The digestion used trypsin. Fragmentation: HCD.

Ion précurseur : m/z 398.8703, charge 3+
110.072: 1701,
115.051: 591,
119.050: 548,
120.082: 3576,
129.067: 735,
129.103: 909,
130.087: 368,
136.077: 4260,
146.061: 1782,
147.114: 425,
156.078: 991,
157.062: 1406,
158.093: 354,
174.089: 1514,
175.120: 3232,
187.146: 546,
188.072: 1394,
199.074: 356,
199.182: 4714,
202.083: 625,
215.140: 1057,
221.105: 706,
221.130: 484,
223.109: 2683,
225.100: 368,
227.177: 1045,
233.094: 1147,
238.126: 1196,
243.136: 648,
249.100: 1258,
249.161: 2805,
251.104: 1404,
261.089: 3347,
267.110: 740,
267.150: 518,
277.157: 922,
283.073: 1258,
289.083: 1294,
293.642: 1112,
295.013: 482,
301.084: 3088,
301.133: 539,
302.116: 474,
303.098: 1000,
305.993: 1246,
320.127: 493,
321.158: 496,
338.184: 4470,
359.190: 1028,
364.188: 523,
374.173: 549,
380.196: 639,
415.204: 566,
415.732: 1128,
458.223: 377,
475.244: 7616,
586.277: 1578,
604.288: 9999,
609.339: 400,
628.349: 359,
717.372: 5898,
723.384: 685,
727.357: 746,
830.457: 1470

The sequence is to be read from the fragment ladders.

The precursor at m/z 398.8703 with charge 3+ has a neutral mass of 1193.589 Da.

Take water plus a proton (19.018) as the start and read the y series from the C-terminus:
y1 175.120: +156.102 = R
y2 338.184: +163.064 = Y
y3 475.244: +137.060 = H
y4 604.288: +129.044 = tentatively E
y5 717.372: +113.084 = L/I
y6 830.457: +113.085 = L/I
What remains between the final y ion and the whole peptide (MH+)? 364.14 = a gap, not read here

Together the steps give {364.14}LL{129.044}HYR, with each open stretch written as its mass. Any L could be I.

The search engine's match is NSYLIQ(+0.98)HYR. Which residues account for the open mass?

364.14 Da is NSY, whose residues add up to 364.138.
129.044 Da is Q(+0.98), whose residues add up to 129.043.
Peptide mass: 1193.583 Da (calculated).

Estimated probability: 0.99
Peak assignments:
| m/z | ion |
|---|---|
| 604.29 | y4 |
| 475.24 | y3 |
| 717.37 | y5 |
| 199.18 | internal-LI-CO |
| 338.18 | y2 |
| 136.08 | imm Y |
| 175.12 | y1 |
| 249.16 | internal-YL-CO |
| 223.11 | internal-SY-CO |
| 110.07 | imm H |
| 586.28 | y4-H2O |
| 174.09 | a2 |
| 830.46 | y6 |
| 251.10 | internal-SY |
| 238.13 | y3^2+ |
| 233.09 | internal-SY-H2O |
| 415.73 | y6^2+ |
| 215.14 | internal-IQ(+0.98)-CO |
| 227.18 | internal-LI |
| 359.19 | y5^2+ |
| 277.16 | internal-YL |
| 267.11 | internal-Q(+0.98)H |
| 243.14 | internal-IQ(+0.98) |
| 380.20 | internal-IQ(+0.98)H |
| 202.08 | b2 |
| 301.13 | internal-HY |
| 364.19 | internal-SYL |
| 321.16 | y2-NH3 |
| 158.09 | y1-NH3 |